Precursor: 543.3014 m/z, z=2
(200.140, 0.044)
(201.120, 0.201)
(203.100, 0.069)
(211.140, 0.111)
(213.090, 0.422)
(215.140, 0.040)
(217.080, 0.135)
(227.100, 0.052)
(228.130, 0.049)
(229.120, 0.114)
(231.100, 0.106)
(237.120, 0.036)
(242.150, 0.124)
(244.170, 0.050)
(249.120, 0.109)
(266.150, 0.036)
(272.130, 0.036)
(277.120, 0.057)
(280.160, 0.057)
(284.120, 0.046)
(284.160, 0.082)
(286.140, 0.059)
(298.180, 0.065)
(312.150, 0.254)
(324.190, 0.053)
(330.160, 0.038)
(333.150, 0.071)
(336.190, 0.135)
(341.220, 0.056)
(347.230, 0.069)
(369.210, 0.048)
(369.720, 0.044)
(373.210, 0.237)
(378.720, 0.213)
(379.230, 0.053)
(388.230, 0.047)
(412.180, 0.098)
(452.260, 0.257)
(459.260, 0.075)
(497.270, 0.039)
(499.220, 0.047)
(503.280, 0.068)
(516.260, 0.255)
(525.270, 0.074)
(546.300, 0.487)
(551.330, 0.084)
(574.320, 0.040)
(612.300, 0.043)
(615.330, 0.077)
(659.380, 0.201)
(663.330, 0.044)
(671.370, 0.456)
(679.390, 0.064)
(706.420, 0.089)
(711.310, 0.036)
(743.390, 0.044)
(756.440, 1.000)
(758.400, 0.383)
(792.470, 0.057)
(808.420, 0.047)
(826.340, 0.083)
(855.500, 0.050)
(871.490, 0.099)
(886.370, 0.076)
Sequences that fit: {"ETVPLSAVNR": "99%"}
Calculated monoisotopic mass: 1084.5877 Da; Error: +0.5 ppm; Intensity explained: 40%; Cleavages seen: 6 of 9; Order not fixed by the main ion series: E1-T2, V8-R10
Assignments: [(388.230, "y3"), (459.260, "y4"), (546.300, "y5"), (659.380, "y6"), (756.440, "y7"), (378.720, "y7²⁺"), (855.500, "y8"), (231.100, "b2"), (330.160, "b3"), (272.130, "y2-NH3"), (369.720, "y7-H2O²⁺"), (213.090, "b2-H2O"), (312.150, "b3-H2O"), (203.100, "a2"), (369.210, "int(PLSA)")]

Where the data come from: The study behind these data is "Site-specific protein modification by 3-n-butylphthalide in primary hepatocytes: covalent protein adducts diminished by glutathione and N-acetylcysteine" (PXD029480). Source species: Rattus norvegicus. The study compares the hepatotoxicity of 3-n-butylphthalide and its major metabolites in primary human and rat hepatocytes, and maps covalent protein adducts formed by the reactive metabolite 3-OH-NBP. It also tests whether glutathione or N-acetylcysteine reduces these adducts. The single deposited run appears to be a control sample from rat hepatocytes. The peptides result from digestion with trypsin. The instrument was Q Exactive HF-X.